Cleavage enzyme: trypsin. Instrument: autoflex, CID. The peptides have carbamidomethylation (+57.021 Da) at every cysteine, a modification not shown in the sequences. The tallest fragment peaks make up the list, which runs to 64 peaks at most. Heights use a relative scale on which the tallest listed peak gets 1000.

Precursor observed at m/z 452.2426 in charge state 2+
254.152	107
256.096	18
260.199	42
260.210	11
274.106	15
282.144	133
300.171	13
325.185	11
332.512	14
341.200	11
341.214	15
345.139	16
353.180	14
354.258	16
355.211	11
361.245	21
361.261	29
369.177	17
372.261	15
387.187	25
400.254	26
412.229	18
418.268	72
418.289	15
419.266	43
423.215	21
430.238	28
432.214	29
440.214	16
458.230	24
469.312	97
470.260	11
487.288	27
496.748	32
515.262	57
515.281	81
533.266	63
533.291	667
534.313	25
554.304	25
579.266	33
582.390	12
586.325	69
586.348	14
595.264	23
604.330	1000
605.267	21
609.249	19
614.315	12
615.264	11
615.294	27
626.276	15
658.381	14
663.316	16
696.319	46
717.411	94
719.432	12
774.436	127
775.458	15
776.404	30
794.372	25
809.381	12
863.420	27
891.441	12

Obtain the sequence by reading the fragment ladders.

Charge 2+ and m/z 452.2426 put the neutral mass of the precursor at 902.471 Da.

y fragments, read from the C-terminus, starting with one water and one proton (19.018):
y2 260.199: +241.181 = a gap, perhaps K + L/I
y3 361.245: +101.046 = T
y4 418.268: +57.023 = G
y5 533.291: +115.023 = possibly D
y6 604.330: +71.039 = A
y7 717.411: +113.081 = L/I
y8 774.436: +57.025 = G
Intact peptide (MH+) less the final y ion: 129.04 = E

Putting the steps together: EGLA<115.023>GT<241.181>. This is not a full sequence. L stands for leucine or isoleucine, which have the same mass.

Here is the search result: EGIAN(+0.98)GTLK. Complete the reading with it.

115.023 Da is N(+0.98), whose residues add up to 115.027.
241.181 Da is LK, whose residues add up to 241.179.
The peptide's calculated mass is 902.471 Da.

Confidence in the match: secure
Explained peaks:
260.199 y(2)
274.106 internal N(+0.98)GT
282.144 b(3)-H2O
345.139 internal AN(+0.98)GT
353.180 b(4)-H2O
361.245 y(3)
387.187 internal N(+0.98)GTL
400.254 y(4)-H2O
418.268 y(4)
515.281 y(5)-H2O
533.291 y(5)
586.325 y(6)-H2O
604.330 y(6)
626.276 b(7)-H2O
717.411 y(7)
774.436 y(8)